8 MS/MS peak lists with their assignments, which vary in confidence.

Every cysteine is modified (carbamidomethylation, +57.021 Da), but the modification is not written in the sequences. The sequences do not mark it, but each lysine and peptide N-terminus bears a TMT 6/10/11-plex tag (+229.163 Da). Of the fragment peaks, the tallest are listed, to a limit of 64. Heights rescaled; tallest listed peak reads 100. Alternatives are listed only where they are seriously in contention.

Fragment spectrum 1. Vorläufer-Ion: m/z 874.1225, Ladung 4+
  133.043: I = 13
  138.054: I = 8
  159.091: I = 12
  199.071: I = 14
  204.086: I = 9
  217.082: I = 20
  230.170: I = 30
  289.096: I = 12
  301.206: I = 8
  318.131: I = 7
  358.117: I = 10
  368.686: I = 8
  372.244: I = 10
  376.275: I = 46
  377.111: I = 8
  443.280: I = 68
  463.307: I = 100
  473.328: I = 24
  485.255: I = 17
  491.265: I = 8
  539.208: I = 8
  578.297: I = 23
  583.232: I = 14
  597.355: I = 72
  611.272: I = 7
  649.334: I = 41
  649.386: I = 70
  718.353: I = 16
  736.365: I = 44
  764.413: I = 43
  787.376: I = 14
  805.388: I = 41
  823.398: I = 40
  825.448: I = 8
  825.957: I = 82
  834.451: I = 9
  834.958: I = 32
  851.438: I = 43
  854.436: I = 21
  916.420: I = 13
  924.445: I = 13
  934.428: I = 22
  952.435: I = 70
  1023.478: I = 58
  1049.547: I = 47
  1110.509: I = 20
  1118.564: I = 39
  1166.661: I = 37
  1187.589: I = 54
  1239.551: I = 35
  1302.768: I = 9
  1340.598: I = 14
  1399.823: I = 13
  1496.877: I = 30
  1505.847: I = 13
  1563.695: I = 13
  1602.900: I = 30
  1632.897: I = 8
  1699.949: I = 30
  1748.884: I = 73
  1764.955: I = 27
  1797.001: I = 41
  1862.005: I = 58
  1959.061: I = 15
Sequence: SSSSASSEASETCQSVSECSS(ph)PTSDWSK (prob. 75%) or SSSSASSEASETCQS(ph)VSECSSPTSDWSK (prob. 10%) or SSSSASSEASETCQSVS(ph)ECSSPTSDWSK (prob. 5%) or SSSSASSEASETCQSVSECS(ph)SPTSDWSK (prob. 5%)
Same sequence; the site is what is uncertain.
Protein's organism: Homo sapiens
Observed mass: 3492.461 Da
Peaks accounted for (best match):
* 133.04 = C(cam) immonium
* 159.09 = W immonium
* 199.07 = internal-SE-H2O
* 217.08 = internal-SE
* 230.17 = tag ion
* 289.10 = internal-CQ
* 318.13 = internal-SET
* 376.28 = y_1
* 377.11 = internal-SEC
* 463.31 = y_2
* 491.27 = b_3
* 578.30 = b_4
* 649.33 = b_5
* 649.39 = y_3
* 718.35 = b_6-H2O
* 736.37 = b_6
* 764.41 = y_4
* 805.39 = b_7-H2O
* 823.40 = b_7
* 851.44 = y_5
* 924.45 = a_8
* 934.43 = b_8-H2O
* 952.44 = b_8
* 1023.48 = b_9
* 1049.55 = y_7
* 1110.51 = b_10
* 1118.56 = y_8-H3PO4
* 1239.55 = b_11
* 1340.60 = b_12

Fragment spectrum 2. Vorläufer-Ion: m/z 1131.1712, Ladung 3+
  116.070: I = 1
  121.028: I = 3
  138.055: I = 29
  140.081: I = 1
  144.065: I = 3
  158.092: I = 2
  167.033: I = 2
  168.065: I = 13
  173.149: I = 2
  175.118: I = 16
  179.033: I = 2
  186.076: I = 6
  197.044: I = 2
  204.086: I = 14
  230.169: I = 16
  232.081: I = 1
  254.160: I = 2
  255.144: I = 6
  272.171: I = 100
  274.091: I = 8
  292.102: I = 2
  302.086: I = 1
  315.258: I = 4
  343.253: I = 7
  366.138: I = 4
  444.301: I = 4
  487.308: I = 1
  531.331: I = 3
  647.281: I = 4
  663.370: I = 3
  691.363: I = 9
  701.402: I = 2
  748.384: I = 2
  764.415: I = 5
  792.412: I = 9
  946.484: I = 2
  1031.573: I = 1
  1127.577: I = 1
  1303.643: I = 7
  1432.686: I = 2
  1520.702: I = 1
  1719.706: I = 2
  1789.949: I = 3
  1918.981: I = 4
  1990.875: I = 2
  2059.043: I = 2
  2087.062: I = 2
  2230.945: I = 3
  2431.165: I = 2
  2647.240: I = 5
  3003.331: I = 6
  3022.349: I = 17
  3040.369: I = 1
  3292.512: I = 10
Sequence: LTSCTPGLEDEKEAS(ph)ENETDMEDPR (prob. 90%) or LTSCTPGLEDEKEASENET(ph)DMEDPR (prob. 5%)
Same sequence; the site is what is uncertain.
Calculated monoisotopic mass: 3390.4886 Da
Share of listed intensity explained: 66%
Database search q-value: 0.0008
Protein's organism: Homo sapiens
Observed mass: 3390.492 Da
Peaks accounted for (best match):
* 158.09 = y_1-NH3
* 175.12 = y_1
* 230.17 = tag ion
* 254.16 = y_2-H2O
* 255.14 = y_2-NH3
* 272.17 = y_2
* 315.26 = a_1
* 343.25 = b_1
* 444.30 = b_2
* 487.31 = internal-EK
* 531.33 = b_3
* 647.28 = y_5
* 663.37 = a_4
* 691.36 = b_4
* 764.42 = a_5
* 792.41 = b_5
* 946.48 = b_7
* 1303.64 = b_10
* 1432.69 = b_11
* 1789.95 = b_12
* 1918.98 = b_13
* 1990.88 = y_15-H3PO4
* 2059.04 = b_15-H3PO4
* 2431.17 = b_18-H3PO4
* 2647.24 = b_20-H3PO4
* 3022.35 = b_23-H3PO4

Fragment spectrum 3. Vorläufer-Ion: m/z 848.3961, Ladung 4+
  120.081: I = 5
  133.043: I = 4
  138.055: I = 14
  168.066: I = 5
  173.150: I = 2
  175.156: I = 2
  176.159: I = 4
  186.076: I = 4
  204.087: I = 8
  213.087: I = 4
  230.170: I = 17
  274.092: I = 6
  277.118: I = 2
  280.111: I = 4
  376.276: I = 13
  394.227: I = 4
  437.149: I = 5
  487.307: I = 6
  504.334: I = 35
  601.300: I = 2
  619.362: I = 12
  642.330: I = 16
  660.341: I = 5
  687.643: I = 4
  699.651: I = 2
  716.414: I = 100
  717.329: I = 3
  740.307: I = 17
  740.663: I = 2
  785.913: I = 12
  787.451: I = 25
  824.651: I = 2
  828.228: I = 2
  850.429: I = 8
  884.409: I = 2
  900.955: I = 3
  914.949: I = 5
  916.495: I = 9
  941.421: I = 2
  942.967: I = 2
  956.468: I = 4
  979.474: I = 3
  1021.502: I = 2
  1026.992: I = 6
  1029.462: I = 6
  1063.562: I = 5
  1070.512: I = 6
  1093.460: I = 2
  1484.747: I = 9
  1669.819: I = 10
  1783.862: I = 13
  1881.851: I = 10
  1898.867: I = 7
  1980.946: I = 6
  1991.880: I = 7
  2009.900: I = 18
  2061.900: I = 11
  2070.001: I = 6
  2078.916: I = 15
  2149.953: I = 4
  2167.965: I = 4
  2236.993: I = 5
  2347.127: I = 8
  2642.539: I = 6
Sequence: S(ph)VEDVRPHHTDANNQSACFEAPDQK (prob. 95%)
Calculated monoisotopic mass: 3389.5502 Da
Share of listed intensity explained: 70%
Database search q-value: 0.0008
Protein's organism: Homo sapiens
Observed mass: 3389.555 Da
Peaks accounted for:
* 120.08 = F immonium
* 133.04 = C(cam) immonium
* 213.09 = internal-PD
* 230.17 = tag ion
* 277.12 = internal-FE
* 376.28 = y_1
* 394.23 = y_5²⁺
* 437.15 = internal-CFE
* 487.31 = y_2-NH3
* 504.33 = y_2
* 619.36 = y_3
* 642.33 = b_4-H3PO4
* 699.65 = b_16³⁺
* 716.41 = y_4
* 740.31 = b_4
* 787.45 = y_5
* 884.41 = b_13²⁺
* 916.50 = y_6
* 941.42 = b_14²⁺
* 956.47 = b_15-H3PO4²⁺
* 1063.56 = y_7
* 1484.75 = b_11-H3PO4
* 1669.82 = b_13-H3PO4
* 1783.86 = b_14-H3PO4
* 1881.85 = b_14
* 1991.88 = b_15-H2O
* 2009.90 = b_15
* 2070.00 = b_17-H3PO4
* 2078.92 = b_16-H2O
* 2149.95 = b_17-H2O
* 2167.97 = b_17

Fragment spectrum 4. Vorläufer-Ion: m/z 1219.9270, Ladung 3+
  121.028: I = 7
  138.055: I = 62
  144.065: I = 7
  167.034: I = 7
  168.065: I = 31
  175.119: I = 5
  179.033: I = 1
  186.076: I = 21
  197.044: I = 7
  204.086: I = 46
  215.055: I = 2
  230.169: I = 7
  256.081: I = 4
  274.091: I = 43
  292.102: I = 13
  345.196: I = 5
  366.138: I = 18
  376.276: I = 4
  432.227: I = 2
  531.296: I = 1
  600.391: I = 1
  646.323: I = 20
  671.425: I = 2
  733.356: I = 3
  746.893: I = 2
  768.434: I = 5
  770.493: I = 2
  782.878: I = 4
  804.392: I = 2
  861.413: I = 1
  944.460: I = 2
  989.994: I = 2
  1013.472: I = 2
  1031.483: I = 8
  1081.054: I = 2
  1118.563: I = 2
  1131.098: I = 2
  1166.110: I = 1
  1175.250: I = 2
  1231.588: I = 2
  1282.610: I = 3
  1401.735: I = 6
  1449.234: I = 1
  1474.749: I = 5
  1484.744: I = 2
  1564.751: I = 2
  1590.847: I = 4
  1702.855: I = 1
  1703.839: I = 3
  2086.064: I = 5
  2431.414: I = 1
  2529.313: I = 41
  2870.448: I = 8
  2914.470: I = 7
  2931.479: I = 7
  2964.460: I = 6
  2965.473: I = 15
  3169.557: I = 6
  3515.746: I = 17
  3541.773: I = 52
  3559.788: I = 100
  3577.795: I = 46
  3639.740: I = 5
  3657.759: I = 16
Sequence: DSVDSAGTS(ph)PTAVLAAGEEVGAGGGPGGGRPGAGTPLR (prob. 80%) or DSVDSAGT(ph)SPTAVLAAGEEVGAGGGPGGGRPGAGTPLR (prob. 10%)
Same sequence; the site is what is uncertain.
Protein's organism: Homo sapiens
Observed mass: 3656.759 Da
Peaks accounted for (best match):
* 175.12 = y_1
* 230.17 = tag ion
* 345.20 = b_1
* 432.23 = b_2
* 531.30 = b_3
* 646.32 = b_4
* 733.36 = b_5
* 768.43 = y_8
* 804.39 = b_6
* 861.41 = b_7
* 1031.48 = b_9-H3PO4
* 1081.05 = y_25²⁺
* 1166.11 = y_27²⁺
* 1474.75 = y_18-NH3
* 1590.85 = y_19
* 1702.86 = y_20-NH3
* 2529.31 = y_29
* 2914.47 = y_34-H3PO4
* 3657.76 = precursor

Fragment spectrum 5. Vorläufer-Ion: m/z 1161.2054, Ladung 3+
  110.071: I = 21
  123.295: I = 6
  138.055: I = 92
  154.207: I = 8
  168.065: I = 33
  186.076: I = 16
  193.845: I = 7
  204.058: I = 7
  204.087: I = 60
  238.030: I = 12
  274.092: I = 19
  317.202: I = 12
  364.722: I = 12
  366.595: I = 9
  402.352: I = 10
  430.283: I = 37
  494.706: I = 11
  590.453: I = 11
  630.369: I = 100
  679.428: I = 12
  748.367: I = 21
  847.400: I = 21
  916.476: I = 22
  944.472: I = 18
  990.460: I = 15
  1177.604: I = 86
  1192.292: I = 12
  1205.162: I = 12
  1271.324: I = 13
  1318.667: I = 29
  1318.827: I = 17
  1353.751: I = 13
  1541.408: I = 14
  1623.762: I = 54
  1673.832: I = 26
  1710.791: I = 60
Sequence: SLAEPGCPTHGSAESPSTAAS(ph)PTTSVSSLTER (prob. 45%) or SLAEPGCPTHGSAESPS(ph)TAASPTTSVSSLTER (prob. 5%)
Same sequence; the site is what is uncertain.
Observed mass: 3480.594 Da
Peaks accounted for (best match):
* 110.07 = H immonium
* 317.20 = b_1
* 430.28 = b_2
* 630.37 = b_4
* 916.48 = a_7
* 944.47 = b_7
* 1177.60 = y_11
* 1623.76 = b_14
* 1673.83 = y_17-H3PO4
* 1710.79 = b_15

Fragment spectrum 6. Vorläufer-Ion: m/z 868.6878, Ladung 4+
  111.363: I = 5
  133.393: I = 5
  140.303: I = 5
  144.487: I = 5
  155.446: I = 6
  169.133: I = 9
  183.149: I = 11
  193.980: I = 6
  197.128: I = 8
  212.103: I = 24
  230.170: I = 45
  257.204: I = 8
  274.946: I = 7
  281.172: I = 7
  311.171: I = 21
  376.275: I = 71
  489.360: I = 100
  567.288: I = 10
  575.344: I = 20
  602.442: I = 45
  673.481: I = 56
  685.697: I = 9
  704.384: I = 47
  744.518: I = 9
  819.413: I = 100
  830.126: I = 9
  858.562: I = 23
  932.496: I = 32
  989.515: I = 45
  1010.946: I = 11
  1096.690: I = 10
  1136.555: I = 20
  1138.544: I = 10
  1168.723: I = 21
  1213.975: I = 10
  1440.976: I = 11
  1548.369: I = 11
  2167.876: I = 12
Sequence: TMLEDLGM(ox)DDEGDDDPVPLPNVNAAILK (prob. 90%)
Calculated monoisotopic mass: 3470.7202 Da
Share of listed intensity explained: 82%
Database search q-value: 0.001
Protein's organism: Homo sapiens
Observed mass: 3470.722 Da
Peaks accounted for:
* 169.13 = internal-PV-CO
* 197.13 = internal-PV
* 212.10 = internal-PN
* 230.17 = tag ion
* 311.17 = internal-PNV
* 376.28 = y_1
* 489.36 = y_2
* 567.29 = internal-PNVNAA
* 575.34 = b_3
* 602.44 = y_3
* 673.48 = y_4
* 704.38 = b_4
* 744.52 = y_5
* 819.41 = b_5
* 858.56 = y_6
* 932.50 = b_6
* 989.52 = b_7
* 1136.56 = b_8
* 1168.72 = y_9

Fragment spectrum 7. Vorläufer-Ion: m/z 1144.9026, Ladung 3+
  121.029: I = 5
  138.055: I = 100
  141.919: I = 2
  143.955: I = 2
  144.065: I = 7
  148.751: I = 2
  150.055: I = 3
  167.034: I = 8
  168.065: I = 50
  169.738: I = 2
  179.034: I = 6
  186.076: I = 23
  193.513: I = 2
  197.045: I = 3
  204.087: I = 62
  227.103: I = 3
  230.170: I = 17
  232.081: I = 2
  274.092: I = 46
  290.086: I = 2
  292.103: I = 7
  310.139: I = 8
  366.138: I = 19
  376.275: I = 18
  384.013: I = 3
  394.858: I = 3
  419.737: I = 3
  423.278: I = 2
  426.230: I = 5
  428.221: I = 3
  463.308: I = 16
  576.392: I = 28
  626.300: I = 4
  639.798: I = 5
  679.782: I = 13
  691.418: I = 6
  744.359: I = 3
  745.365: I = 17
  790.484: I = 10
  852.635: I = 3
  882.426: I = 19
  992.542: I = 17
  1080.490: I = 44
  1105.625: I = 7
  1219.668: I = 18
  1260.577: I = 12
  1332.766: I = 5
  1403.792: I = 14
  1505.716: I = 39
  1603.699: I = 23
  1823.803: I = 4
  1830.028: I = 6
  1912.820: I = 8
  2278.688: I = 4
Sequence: ENQGSHES(ph)PTLNPETVAINLSDVDLSK (prob. 95%) or ENQGSHESPT(ph)LNPETVAINLSDVDLSK (prob. 5%)
Same sequence; the site is what is uncertain.
Calculated monoisotopic mass: 3431.6863 Da
Share of listed intensity explained: 45%
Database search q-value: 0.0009
Protein's organism: Homo sapiens
Observed mass: 3431.686 Da
Peaks accounted for (best match):
* 227.10 = internal-PE
* 230.17 = tag ion
* 376.28 = y_1
* 463.31 = y_2
* 576.39 = y_3
* 639.80 = b_10-H3PO4²⁺
* 679.78 = b_10-H2O²⁺
* 691.42 = y_4
* 745.37 = b_5
* 790.48 = y_5
* 882.43 = b_6
* 992.54 = y_7
* 1080.49 = b_8-H3PO4
* 1105.63 = y_8
* 1219.67 = y_9
* 1332.77 = y_10
* 1403.79 = y_11
* 1505.72 = b_12-H3PO4
* 1603.70 = b_12
* 1830.03 = y_15
* 1912.82 = b_15-H2O

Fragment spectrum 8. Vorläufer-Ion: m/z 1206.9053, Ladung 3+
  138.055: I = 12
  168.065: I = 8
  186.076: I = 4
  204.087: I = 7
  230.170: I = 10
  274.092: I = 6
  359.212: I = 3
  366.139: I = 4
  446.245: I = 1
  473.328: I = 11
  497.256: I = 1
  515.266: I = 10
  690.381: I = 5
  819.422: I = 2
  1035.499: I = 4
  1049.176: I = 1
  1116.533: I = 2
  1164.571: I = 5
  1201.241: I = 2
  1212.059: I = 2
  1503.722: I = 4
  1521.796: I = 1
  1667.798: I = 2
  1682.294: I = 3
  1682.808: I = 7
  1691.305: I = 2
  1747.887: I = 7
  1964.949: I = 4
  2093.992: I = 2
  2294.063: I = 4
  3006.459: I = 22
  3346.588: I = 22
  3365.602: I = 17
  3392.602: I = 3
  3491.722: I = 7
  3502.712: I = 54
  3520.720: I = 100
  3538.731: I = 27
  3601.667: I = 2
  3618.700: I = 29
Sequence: ESS(ph)PEKEAEEGCPEKESEEGCPK (prob. 99%)
Calculated monoisotopic mass: 3617.6926 Da
Share of listed intensity explained: 29%
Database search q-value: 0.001
Protein's organism: Homo sapiens
Observed mass: 3617.694 Da
Peaks accounted for:
* 230.17 = tag ion
* 359.21 = b_1
* 446.25 = b_2
* 473.33 = y_2
* 515.27 = b_3-H3PO4
* 690.38 = y_4
* 819.42 = y_5
* 1035.50 = y_7
* 1212.06 = y_17²⁺
* 1503.72 = y_20²⁺
* 1521.80 = y_9
* 1747.89 = y_11
* 1964.95 = y_13
* 2093.99 = y_14
* 2294.06 = y_16
* 3006.46 = y_20
* 3618.70 = precursor

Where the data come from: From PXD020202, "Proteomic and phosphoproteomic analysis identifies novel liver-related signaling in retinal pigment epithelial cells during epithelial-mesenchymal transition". The sample originates from Homo sapiens. Enzymatic digestion was performed using trypsin. Which instrument? Q Exactive. Peaks come from MaxQuant's processed lists, in which most multiply charged fragments are given as 1+.